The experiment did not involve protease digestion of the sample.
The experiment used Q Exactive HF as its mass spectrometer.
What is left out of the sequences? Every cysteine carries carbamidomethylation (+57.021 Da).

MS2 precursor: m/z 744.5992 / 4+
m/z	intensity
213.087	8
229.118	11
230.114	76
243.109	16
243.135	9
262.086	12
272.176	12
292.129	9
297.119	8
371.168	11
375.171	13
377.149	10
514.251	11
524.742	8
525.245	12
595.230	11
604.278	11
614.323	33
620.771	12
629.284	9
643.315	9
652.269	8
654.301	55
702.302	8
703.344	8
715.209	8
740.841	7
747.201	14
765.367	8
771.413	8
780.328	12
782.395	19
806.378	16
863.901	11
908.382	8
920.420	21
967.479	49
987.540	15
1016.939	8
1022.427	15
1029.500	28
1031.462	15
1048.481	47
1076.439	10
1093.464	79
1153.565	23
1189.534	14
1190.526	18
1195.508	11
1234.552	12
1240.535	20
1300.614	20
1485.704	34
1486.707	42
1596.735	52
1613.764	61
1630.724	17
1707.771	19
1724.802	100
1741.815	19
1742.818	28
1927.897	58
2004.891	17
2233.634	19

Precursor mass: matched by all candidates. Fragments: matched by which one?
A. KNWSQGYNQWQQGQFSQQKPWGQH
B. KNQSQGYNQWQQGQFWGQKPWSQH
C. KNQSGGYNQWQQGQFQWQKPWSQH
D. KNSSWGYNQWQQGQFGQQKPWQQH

B, namely KNQSQGYNQWQQGQFWGQKPWSQH.

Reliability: 98%
Matched peaks:
* 243.109 = internal-NQ
* 371.168 = y3
* 524.742 = b9 2+
* 643.315 = b6
* 654.301 = y5
* 765.367 = y6-NH3
* 782.395 = y6
* 806.378 = b7
* 920.420 = b8
* 967.479 = y8
* 1031.462 = b9-NH3
* 1048.481 = b9
* 1153.565 = y9
* 1234.552 = b10
* 1300.614 = y10
* 1485.704 = y12
* 1486.707 = y12 isotope
* 1596.735 = y13-NH3
* 1613.764 = y13
* 1724.802 = y14-NH3
* 1741.815 = y14
* 1742.818 = y14 isotope
* 1927.897 = y15
Likely interfering peptide: AQHDEAQQNAFYQVLNM(+15.99)PN, charge 3, m/z 745.34; its peaks: y2 230.114, y3 377.149, y5 604.278, b6 652.269, y6 703.344, b7 780.328, b8 908.382, b9 1022.427, b10 1093.464, b11 1240.535, b14 1630.724, b17 2004.891